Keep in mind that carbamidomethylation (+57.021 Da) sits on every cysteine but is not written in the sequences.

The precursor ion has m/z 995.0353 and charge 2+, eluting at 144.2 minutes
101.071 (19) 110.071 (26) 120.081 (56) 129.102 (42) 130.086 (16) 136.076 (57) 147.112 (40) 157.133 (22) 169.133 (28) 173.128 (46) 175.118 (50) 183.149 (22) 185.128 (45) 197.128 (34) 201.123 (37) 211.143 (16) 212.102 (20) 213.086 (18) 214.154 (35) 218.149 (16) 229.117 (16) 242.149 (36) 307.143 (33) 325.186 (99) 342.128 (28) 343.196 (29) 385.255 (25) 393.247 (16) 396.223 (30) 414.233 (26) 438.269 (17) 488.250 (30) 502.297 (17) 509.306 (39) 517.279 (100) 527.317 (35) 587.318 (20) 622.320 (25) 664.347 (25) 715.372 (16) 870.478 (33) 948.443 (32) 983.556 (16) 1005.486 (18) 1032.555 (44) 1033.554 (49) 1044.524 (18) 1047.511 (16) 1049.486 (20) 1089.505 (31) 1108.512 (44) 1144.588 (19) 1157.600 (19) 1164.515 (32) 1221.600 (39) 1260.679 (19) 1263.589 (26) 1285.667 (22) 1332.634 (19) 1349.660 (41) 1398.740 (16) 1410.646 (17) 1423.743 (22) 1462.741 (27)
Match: IAIGTAIQLDEELTM[Oxidation]QVK - 0.90
Elemental formula: C86H149N21O30S | Mass error: +3.0 ppm | Bonds covered: 7 of 17
Peaks accounted for:
| m/z | ion |
|---|---|
| 147.112 | y(1) |
| 622.320 | y(5) |
| 1108.512 | y(9) |
| 1221.600 | y(10) |
| 1349.660 | y(11) |
| 1462.741 | y(12) |
| 185.128 | b(2) |
| 527.317 | b(6) |
| 129.102 | y(1)-18 |
| 130.086 | y(1)-17 |
| 1044.524 | y(9)-64 |
| 1157.600 | y(10)-64 |
| 1285.667 | y(11)-64 |
| 1332.634 | y(11)-17 |
| 1398.740 | y(12)-64 |
| 438.269 | b(5)-18 |
| 509.306 | b(6)-18 |
| 157.133 | a(2) |
| 242.149 | int(AIG) |
| 343.196 | int(AIGT) |
| 414.233 | int(TAIQ) |
| 101.071 | Q immonium |

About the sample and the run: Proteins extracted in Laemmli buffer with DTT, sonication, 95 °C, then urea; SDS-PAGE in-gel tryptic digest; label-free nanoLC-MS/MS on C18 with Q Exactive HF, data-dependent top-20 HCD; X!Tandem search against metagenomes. The sample: organism: microbial mat metagenome (Epsilon- and Gammaproteobacteria); material: filamentous microbial biofilm; setting: shallow-water marine gas vent, about 3 m depth; extract: total protein, Laemmli buffer and urea, in-gel trypsin digest; method: label-free nanoLC-MS/MS, C18, Q Exactive HF, data-dependent acquisition. Protease: trypsin.